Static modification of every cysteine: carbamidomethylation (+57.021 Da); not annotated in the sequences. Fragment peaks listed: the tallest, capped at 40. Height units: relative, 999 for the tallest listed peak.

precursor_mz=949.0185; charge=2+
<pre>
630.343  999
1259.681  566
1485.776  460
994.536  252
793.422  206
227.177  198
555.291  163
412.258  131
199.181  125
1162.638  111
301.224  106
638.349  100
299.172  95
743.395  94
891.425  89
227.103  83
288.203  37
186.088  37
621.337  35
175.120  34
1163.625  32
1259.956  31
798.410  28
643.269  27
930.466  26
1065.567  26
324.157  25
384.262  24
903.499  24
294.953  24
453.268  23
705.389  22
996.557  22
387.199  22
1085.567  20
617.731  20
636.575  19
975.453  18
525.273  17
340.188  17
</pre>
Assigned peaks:
  175.120 y1
  186.088 GQ internal
  199.181 a2
  227.103 PE internal
  227.177 b2
  299.172 LGQ internal
  324.157 PEP internal
  384.262 a4
  387.199 y3
  412.258 b4
  555.291 y5
  621.337 y13-H2O²⁺
  630.343 y13²⁺
  638.349 b6
  743.395 y15²⁺
  798.410 y16-H2O²⁺
  903.499 b9
  994.536 y10
  1065.567 y11
  1162.638 y12
  1259.681 y13
  1485.776 y15
Possible peptides:
1) LLGQPEPPAPGTALPAPDR (almost certain, 99%)
Chemical formula: C85H137N23O26; Calculated monoisotopic mass: 1896.0105 Da; Share of listed intensity explained: 83%; Cleavages seen: 9 of 18; Neutral mass: 1896.022 Da; Order taken from the database: G3-Q4, P5-E6, P10-L14, P15-A16, P17-D18

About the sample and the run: Organism(s): Homo sapiens. Fragmentation mode: HCD.